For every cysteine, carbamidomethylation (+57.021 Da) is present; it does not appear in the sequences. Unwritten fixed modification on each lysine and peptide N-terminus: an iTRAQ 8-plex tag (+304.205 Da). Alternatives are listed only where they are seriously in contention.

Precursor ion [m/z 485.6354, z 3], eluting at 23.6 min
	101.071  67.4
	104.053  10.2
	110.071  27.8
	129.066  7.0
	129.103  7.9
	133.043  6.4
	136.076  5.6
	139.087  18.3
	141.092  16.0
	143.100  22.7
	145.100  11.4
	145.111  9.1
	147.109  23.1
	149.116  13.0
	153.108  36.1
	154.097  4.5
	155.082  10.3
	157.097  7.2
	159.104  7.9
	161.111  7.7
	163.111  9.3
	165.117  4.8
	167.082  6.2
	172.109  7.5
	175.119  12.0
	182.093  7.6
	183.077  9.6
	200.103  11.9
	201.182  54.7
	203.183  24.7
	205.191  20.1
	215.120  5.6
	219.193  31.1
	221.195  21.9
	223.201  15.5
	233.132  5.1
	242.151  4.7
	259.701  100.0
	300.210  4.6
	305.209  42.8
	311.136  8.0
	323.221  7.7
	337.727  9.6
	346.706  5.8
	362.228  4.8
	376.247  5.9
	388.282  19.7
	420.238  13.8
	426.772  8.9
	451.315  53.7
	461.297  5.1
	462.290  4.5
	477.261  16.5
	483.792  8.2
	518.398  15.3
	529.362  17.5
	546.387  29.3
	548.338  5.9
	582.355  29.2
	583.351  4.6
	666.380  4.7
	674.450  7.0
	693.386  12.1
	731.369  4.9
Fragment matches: none
Assignment: no peptide assigned
Measured neutral mass: 1453.884 Da

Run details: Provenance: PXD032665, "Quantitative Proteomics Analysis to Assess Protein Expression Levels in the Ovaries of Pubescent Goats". Organism(s): Capra hircus. Sample details: strain: Anhui white goat; material: ovary; itraq mix: prepubertal and pubertal ovaries. The digestion used trypsin. Instrument = Q Exactive HF.